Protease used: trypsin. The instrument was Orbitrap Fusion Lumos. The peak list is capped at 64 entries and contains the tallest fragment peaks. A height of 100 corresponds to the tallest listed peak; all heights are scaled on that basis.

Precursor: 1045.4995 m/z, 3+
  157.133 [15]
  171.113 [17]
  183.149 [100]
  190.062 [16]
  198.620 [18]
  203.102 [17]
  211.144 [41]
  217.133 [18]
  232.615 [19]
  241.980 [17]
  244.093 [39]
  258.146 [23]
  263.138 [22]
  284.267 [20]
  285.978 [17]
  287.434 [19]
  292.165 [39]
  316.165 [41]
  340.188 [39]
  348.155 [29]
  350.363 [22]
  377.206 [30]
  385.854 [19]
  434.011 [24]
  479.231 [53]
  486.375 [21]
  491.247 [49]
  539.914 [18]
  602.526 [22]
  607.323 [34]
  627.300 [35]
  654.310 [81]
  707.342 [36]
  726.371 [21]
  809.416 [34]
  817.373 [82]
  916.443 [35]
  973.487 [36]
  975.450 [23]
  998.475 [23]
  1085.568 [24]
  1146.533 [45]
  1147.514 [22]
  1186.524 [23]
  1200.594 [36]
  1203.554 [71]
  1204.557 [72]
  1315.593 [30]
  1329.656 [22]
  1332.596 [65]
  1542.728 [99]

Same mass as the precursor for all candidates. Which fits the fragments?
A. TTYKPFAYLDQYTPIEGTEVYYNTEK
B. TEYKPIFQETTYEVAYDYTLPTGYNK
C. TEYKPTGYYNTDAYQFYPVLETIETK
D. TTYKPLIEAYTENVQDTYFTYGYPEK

The peptide is TTYKPFAYLDQYTPIEGTEVYYNTEK (A). A count of matched b and y ions gives 13 for A, 0 for B, 1 for C and 1 for D.

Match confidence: 99%
Annotated peaks:
mz,ion
183.149,int. PI-CO
1542.728,y13+
817.373,y6+
654.310,y5+
1204.557,y10+ 13C
1203.554,y10+
1332.596,y11+
479.231,int. PFAY
491.247,y4+
1146.533,y9+
316.165,int. PFA
211.144,int. PI
340.188,int. PIE
244.093,int. DQ
292.165,int. YK
707.342,int. PFAYLD
1200.594,b10+
627.300,int. PIEGTE
916.443,y7+
809.416,b7+
377.206,y3+
348.155,b3-H2O+
1085.568,b9+
258.146,y2-H2O+
1186.524,y10-NH3+
263.138,int. VY
203.102,b2+